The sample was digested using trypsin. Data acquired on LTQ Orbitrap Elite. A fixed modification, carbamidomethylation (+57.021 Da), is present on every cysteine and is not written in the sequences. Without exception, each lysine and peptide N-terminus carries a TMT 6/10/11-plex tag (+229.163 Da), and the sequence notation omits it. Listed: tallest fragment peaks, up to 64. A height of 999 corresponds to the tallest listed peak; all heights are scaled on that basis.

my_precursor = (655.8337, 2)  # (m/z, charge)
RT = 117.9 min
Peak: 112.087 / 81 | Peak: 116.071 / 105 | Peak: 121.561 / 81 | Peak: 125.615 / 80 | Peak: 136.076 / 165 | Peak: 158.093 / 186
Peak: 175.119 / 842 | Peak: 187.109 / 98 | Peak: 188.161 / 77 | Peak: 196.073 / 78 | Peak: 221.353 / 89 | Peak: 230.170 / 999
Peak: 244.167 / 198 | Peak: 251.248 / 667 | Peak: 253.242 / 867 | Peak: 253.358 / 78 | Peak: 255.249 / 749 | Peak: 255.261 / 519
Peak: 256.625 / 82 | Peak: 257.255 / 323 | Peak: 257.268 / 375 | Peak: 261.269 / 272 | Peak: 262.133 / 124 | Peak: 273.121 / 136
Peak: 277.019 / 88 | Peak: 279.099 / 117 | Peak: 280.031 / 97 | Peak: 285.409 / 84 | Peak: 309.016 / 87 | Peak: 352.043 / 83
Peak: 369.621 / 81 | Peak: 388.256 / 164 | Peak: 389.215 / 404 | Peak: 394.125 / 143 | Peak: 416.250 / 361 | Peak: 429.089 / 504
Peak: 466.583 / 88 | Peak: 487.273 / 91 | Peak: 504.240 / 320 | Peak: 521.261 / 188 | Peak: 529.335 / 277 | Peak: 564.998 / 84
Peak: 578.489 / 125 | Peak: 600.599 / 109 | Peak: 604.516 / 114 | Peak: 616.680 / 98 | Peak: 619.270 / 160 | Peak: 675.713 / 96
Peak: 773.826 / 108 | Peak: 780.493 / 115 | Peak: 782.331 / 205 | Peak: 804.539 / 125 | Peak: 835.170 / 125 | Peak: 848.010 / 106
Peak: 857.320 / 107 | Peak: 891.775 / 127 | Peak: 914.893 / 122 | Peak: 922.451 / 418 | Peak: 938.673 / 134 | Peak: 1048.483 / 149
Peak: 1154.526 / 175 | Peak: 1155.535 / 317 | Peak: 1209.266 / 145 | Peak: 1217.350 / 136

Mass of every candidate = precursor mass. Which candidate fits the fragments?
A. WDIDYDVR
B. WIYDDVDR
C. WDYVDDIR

Answer: B
b and y ions that find a matching peak: 4 for A, 8 for B and 2 for C.

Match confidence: very high
Explained peaks: y1 (175.119), y3 (389.215), y4 (504.240), y5 (619.270), y6 (782.331), b1 (416.250), b2 (529.335), b5 (922.451), y1-NH3 (158.093), y2-NH3 (273.121), a1 (388.256), int. YDD (394.125), R-NH3 immonium (112.087), Y immonium (136.076), whole tag (230.170)